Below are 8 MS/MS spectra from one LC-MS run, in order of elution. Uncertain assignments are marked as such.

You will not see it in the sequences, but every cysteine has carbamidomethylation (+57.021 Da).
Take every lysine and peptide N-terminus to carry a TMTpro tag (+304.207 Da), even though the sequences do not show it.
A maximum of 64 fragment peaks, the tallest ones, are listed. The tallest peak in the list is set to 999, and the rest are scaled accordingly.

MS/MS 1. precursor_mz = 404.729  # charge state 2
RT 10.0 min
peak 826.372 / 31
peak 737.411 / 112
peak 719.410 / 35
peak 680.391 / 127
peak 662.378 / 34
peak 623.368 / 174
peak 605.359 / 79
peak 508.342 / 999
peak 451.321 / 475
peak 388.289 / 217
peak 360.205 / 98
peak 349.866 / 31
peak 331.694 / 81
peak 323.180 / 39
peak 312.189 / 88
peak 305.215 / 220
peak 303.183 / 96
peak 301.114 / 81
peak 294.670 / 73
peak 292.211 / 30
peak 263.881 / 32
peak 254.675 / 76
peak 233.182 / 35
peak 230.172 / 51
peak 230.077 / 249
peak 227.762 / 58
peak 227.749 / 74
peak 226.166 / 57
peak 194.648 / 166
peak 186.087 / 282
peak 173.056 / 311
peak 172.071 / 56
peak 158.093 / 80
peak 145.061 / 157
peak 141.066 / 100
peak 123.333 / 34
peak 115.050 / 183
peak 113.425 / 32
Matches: unknown

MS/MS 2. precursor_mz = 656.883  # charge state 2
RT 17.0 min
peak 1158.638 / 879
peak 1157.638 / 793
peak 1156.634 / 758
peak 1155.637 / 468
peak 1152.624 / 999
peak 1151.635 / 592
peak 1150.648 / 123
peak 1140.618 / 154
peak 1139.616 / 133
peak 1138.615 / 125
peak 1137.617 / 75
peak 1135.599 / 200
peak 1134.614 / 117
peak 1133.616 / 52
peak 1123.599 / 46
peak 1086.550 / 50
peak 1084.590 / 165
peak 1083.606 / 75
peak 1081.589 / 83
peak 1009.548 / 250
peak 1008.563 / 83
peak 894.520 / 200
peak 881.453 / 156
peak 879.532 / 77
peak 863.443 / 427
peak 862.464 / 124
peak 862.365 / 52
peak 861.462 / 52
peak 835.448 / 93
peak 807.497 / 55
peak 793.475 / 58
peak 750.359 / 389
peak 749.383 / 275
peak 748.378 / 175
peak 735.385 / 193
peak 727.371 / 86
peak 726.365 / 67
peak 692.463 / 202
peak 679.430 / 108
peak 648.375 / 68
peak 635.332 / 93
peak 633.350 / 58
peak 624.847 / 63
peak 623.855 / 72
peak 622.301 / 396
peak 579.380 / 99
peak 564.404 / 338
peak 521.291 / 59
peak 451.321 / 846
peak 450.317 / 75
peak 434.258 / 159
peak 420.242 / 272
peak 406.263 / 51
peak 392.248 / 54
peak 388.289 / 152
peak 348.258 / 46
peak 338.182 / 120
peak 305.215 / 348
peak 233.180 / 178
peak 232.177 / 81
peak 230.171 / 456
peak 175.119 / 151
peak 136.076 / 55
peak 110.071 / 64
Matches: unidentified

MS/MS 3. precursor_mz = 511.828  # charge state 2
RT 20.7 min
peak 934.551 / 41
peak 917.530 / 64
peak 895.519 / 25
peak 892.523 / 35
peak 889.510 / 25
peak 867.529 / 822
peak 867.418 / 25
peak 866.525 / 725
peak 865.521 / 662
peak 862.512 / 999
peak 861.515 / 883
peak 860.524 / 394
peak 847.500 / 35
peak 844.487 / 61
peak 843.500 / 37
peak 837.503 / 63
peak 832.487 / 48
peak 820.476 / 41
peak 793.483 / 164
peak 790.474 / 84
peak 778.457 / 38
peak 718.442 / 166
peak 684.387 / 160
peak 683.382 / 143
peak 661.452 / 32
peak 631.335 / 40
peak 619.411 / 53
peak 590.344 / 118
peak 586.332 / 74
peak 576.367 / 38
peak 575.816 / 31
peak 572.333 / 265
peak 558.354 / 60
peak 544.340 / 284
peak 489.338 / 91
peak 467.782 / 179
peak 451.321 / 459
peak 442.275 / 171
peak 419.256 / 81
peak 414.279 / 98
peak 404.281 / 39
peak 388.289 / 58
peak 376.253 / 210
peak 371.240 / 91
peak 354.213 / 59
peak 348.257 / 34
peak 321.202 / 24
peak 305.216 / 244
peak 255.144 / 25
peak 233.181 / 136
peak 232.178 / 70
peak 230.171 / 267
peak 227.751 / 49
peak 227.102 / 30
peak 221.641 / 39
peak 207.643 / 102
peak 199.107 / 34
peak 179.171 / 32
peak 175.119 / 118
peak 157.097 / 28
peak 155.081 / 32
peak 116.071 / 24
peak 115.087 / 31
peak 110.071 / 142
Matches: not identified

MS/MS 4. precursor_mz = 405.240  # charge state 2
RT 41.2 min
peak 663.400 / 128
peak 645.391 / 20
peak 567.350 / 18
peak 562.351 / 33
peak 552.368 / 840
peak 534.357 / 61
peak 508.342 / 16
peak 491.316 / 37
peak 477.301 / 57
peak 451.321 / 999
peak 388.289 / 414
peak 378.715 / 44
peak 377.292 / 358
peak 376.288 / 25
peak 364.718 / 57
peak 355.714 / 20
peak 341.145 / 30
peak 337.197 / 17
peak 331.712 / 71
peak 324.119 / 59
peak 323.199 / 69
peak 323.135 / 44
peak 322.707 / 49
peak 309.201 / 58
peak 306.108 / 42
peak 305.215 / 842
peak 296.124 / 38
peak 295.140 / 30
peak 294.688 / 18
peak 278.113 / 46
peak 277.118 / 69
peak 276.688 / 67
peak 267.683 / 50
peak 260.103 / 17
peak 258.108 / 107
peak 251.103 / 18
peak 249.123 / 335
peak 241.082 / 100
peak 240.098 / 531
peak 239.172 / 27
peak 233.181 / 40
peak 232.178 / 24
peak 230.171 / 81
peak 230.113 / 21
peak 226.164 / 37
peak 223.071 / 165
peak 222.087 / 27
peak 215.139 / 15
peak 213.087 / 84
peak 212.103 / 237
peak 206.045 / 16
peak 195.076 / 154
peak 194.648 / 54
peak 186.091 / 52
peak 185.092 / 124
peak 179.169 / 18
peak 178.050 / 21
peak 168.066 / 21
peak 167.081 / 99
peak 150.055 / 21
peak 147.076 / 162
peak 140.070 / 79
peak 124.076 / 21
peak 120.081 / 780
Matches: unknown

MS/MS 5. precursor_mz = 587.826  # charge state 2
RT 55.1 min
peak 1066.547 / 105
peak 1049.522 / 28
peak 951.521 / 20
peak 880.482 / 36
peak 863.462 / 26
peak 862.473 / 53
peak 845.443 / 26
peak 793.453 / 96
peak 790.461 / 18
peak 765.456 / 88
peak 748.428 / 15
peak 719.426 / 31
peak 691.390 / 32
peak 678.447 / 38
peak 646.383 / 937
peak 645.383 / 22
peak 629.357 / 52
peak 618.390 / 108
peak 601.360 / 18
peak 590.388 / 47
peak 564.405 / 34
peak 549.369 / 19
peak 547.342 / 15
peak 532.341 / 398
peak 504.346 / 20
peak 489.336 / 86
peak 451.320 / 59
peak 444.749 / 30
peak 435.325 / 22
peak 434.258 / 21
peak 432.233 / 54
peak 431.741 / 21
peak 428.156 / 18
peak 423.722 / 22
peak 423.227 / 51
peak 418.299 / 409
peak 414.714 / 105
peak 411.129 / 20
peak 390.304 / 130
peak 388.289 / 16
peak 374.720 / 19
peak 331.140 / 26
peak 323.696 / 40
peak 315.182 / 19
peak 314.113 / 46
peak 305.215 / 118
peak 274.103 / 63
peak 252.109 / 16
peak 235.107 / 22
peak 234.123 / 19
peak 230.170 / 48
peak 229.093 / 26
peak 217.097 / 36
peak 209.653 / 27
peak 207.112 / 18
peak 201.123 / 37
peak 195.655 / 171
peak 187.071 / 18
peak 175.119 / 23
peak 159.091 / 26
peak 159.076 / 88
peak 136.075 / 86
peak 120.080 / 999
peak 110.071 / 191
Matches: no reliable match

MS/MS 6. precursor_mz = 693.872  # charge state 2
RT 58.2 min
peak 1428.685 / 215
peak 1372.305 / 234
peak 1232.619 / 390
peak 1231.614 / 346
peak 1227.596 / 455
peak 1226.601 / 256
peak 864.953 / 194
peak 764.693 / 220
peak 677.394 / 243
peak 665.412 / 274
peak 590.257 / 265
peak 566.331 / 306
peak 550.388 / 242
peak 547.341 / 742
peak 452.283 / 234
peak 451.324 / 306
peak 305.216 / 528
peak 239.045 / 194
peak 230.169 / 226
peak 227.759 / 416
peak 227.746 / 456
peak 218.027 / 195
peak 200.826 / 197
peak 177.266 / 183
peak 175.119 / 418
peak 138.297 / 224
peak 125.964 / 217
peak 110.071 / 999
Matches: no reliable match

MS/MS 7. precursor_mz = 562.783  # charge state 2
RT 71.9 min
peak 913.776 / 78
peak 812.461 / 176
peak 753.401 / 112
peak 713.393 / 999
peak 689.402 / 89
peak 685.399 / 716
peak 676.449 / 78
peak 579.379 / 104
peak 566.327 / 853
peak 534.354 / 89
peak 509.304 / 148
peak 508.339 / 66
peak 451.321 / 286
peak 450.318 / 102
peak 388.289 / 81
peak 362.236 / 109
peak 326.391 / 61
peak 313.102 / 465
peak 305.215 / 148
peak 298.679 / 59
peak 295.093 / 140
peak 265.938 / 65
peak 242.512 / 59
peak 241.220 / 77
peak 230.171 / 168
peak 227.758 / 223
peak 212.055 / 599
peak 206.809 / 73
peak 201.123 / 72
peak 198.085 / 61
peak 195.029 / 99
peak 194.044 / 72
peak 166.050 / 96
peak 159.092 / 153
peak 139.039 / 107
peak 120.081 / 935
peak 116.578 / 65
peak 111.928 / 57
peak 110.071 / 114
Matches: not identified

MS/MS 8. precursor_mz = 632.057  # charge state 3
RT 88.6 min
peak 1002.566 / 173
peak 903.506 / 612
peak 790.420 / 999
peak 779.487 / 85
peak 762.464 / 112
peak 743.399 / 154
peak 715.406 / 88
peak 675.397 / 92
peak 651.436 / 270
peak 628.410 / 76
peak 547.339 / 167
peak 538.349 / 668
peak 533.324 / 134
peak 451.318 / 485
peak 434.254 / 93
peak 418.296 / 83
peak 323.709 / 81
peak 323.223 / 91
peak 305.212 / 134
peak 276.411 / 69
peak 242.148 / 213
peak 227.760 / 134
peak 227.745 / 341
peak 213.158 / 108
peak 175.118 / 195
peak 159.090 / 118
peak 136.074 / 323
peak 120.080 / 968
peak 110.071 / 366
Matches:
* EIGADLVLQISK (prob. 99%)
Mods: only the fixed ones
Theoretical neutral mass: 1893.1432 Da
Cleavages seen: 10 of 11
From protein: Sorbitol dehydrogenase (SORD, Q00796)
Protein positions: 215-226
Organism: Homo sapiens
Stretches of unproven order: G3-A4
Matched peaks:
451.318 → y1
538.349 → y2
651.436 → y3
779.487 → y4
434.254 → b1
547.339 → b2
675.397 → b4
790.420 → b5
903.506 → b6
1002.566 → b7
762.464 → y4-17
213.158 → internal LV
242.148 → internal LQ
305.212 → tag ion

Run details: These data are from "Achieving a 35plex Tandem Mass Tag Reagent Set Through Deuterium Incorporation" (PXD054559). The material is from Homo sapiens. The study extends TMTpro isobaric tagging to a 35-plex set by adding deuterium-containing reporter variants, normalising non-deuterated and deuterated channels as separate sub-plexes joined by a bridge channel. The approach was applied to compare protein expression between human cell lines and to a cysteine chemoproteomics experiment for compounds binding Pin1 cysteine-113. Enzymatic digestion was performed using trypsin. Peptide fragmentation: HCD.